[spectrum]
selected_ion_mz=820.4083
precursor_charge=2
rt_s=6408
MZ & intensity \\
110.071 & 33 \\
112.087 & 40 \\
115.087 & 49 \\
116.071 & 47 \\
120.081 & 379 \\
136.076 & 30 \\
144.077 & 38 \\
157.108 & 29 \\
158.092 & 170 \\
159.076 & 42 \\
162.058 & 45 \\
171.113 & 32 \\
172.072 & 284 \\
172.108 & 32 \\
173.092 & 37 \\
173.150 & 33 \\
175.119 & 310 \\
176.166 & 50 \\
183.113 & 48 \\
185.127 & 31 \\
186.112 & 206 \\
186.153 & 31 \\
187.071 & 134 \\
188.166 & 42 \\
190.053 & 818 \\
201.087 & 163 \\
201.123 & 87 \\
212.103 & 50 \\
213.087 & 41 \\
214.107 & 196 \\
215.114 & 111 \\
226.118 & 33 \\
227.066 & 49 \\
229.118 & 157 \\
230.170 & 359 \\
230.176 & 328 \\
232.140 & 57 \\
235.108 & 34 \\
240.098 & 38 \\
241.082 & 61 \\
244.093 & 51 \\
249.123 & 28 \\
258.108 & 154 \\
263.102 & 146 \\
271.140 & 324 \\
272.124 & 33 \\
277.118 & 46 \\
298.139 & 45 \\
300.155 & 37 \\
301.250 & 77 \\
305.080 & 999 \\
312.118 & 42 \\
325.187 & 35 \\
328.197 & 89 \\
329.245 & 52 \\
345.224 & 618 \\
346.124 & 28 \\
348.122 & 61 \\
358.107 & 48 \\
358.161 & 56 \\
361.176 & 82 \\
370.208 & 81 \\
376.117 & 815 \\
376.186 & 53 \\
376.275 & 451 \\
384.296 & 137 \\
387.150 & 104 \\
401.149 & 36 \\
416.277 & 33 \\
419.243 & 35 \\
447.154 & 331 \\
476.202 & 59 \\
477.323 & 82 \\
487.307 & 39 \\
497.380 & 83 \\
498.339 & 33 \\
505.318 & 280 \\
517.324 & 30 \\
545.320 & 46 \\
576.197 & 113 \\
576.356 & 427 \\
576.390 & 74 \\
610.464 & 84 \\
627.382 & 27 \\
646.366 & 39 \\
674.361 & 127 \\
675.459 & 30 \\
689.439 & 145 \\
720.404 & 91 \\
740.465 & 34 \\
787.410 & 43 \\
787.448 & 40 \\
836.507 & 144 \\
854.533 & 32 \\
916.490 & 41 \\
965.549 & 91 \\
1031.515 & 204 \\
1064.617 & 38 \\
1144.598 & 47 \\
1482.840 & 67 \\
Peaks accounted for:
376.28: y1 +K(tmt)
505.32: y2 +E
576.36: y3 +A
689.44: y4 +L
836.51: y5 +F
965.55: y6 +E
1064.62: y7 +V
190.05: b1 +(ac)-M(ox)
305.08: b2 +D
376.12: b3 +A
447.15: b4 +A
576.20: b5 +E
487.31: y2-H2O
241.08: b2-CH4SO
312.12: b3-CH4SO
358.11: b3-H2O
162.06: a1
348.12: a3
159.08: DA-CO internal
173.09: AE-CO internal
185.13: LA internal
187.07: DA internal
201.09: AE internal
201.12: EV-CO internal
229.12: EV internal
249.12: EF-CO internal
258.11: DAA internal
272.12: AAE internal
277.12: EF internal
300.16: AEV internal
358.16: EVE internal
376.19: VEF internal
387.15: DAAE internal
120.08: imm F
230.17: cleaved tag
Possible sequences:
1. (ac)-M(ox)DAAEVEFLAEK(tmt) [99%]
Mods: acetylation on the N-terminus, oxidation on M1 and a TMT 6/10/11-plex tag on K12 | Theoretical neutral mass: 1638.8014 Da | Error: +0.4 ppm | Bonds covered: 11 of 11 | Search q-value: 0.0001 | Source protein: DNA replication complex GINS protein PSF2 (GINS2, Q9Y248) | Position in protein: 1-12 | Protein's organism: Homo sapiens | Neutral mass: 1638.802 Da | Order not shown by the fragments: none

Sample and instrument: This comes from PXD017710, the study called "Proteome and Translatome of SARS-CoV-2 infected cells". Taxon: Homo sapiens. Protease: trypsin. Precursors were fragmented using HCD; instrument: Q Exactive HF.